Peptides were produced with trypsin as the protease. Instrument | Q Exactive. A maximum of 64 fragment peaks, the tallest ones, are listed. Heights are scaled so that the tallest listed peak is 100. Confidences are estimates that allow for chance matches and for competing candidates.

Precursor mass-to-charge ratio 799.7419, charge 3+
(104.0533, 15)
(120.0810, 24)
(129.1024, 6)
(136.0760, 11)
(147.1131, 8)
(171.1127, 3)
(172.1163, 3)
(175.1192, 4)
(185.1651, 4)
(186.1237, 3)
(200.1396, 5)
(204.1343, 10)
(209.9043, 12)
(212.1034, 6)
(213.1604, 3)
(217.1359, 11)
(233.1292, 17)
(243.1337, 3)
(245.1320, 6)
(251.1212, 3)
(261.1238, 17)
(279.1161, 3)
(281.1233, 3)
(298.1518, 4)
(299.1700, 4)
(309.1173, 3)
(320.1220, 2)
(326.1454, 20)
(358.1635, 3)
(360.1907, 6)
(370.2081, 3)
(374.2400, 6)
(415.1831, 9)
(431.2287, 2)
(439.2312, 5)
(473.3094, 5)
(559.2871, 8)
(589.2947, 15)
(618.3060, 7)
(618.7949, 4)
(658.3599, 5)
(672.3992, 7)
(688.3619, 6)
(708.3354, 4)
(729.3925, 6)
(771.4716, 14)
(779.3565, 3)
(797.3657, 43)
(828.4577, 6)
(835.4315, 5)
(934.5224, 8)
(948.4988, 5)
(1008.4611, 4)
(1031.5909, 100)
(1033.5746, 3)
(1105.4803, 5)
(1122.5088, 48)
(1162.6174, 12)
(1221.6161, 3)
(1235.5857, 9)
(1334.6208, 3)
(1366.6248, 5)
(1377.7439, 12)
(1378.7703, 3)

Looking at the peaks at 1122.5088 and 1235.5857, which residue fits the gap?
The two peaks differ by 113.0769; this matches leucine or isoleucine (L/I), residue mass 113.0841.

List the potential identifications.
{"IGEDPN(deam)GIPNNLMPYVAQVAVGK": 0.95}

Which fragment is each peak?
104.0533: M immonium
129.1024: y1-H2O
136.0760: Y immonium
147.1131: y1
171.1127: b2
186.1237: y2-H2O
204.1343: y2
212.1034: internal PN
217.1359: internal LM-CO
233.1292: internal PY-CO
245.1320: internal LM
261.1238: internal PY
299.1700: internal VAQ
326.1454: internal PNN
360.1907: internal PYV
370.2081: internal AQVA
374.2400: y4
415.1831: b4
431.2287: internal PYVA
439.2312: internal IPNN
473.3094: y5
559.2871: internal PYVAQ
658.3599: internal PYVAQV
672.3992: y7
771.4716: y8
779.3565: b8-H2O
797.3657: b8
934.5224: y9
1008.4611: b10
1031.5909: y10
1105.4803: b11-NH3
1122.5088: b11
1162.6174: y11
1235.5857: b12
1366.6248: b13

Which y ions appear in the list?
y1, y2, y4, y5, y7, y8, y9, y10 and y11.

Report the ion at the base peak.
m/z 1031.5909 is due to y10, that is, the last 10 residues (PYVAQVAVGK), charge 1+.

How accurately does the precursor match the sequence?
Referenced to the computed m/z of 799.7421, the error is -0.3 ppm.